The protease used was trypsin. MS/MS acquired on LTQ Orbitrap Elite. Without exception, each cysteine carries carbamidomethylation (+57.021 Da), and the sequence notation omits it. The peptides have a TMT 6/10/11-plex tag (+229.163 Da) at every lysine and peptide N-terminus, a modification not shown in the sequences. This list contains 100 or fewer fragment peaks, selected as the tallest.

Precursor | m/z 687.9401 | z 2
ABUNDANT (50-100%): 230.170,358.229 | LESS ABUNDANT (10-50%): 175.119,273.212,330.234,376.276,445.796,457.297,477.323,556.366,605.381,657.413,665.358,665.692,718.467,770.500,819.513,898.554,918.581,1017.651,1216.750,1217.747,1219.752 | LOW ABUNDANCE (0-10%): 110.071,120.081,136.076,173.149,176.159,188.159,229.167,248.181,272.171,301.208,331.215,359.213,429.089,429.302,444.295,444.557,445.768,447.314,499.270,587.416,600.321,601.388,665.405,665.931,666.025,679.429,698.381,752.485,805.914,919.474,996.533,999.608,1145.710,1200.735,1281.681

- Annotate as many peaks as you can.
  y1 +K 376.276, y2 +T 477.323, y3 +Q 605.381, y4 +L 718.467, y5 +T 819.513, y6 +V 918.581, y7 +V 1017.651, b1 +Q 358.229, b2 +V 457.297, b3 +V 556.366, b4 +T 657.413, b5 +L 770.500, b6 +Q 898.554, b7 +T 999.608, b5-H2O 752.485, a1 330.234, a2 429.302, prec-NH3(2+) 679.429, cleaved tag 230.170

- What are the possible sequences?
  QVVTLQTK
Conf.: confident
Next best: none in contention

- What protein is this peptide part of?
  DNA mismatch repair protein (Msh6, D4A0U9), residues 969 to 976.